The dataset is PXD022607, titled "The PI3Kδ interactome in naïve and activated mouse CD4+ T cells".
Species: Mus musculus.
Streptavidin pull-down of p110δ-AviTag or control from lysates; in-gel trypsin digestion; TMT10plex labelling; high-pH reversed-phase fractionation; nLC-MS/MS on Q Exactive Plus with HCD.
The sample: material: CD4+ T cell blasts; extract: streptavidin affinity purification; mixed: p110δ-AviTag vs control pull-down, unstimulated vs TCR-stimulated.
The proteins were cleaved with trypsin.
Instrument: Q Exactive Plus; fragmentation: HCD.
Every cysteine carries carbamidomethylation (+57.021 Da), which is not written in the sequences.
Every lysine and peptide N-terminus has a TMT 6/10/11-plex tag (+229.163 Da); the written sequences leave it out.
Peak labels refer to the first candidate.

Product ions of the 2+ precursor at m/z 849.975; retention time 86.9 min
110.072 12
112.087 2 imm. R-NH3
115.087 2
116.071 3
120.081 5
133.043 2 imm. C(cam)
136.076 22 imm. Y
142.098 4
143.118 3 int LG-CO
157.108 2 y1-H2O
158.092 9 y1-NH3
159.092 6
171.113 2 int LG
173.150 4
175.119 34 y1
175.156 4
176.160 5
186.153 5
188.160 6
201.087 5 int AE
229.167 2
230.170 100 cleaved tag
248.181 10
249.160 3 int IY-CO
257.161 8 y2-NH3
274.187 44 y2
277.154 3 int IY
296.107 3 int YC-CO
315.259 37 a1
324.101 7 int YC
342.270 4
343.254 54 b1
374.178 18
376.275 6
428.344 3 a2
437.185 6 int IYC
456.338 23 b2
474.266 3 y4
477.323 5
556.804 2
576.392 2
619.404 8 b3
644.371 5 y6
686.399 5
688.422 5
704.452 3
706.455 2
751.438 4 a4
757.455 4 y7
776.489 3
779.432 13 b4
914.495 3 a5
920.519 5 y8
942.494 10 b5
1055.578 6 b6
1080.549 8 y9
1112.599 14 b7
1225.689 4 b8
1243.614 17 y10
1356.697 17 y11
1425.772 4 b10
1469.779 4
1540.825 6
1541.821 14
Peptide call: IIYCYLGIAEVR (confidence 99%)
Modifications: only the fixed ones | Monoisotopic mass: 1697.9378 Da | Explained intensity: 77% | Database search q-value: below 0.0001 | Taxon: Mus musculus | Observed mass: 1697.935 Da | Order taken from the database: A9-E10